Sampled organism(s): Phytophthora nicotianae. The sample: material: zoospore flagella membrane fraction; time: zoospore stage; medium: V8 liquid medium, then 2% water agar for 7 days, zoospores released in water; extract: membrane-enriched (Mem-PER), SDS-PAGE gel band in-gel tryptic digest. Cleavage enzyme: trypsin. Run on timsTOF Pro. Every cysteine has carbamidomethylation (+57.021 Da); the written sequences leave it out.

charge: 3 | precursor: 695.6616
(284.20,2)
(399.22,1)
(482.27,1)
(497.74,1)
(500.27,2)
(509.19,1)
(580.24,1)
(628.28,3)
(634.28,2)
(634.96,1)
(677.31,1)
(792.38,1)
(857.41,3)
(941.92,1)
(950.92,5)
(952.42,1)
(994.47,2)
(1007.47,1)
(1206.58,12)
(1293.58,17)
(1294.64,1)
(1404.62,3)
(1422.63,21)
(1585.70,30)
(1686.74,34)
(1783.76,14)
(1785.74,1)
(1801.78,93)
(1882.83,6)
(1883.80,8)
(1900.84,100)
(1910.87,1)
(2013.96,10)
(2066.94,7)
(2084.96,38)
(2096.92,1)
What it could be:
  ALVDTYESPDHYFEKDR | 99%
Mods: none | Formula: C93H133N23O32 | Precursor mass error: +6.8 ppm | Neutral mass: 2083.963 Da
Matched peaks:
857.41	y_6
994.47	y_7
497.74	y_7²⁺
1293.58	y_10
1422.63	y_11
1585.70	y_12
1686.74	y_13
1801.78	y_14
1900.84	y_15
950.92	y_15²⁺
634.28	y_15³⁺
1007.47	y_16²⁺
284.20	b_3
399.22	b_4
500.27	b_5
792.38	b_7
1910.87	b_16
1404.62	y_11-H2O
1783.76	y_14-H2O
1882.83	y_15-H2O
1883.80	y_15-NH3
941.92	y_15-H2O²⁺
482.27	b_5-H2O
2084.96	parent
509.19	int(DTYE)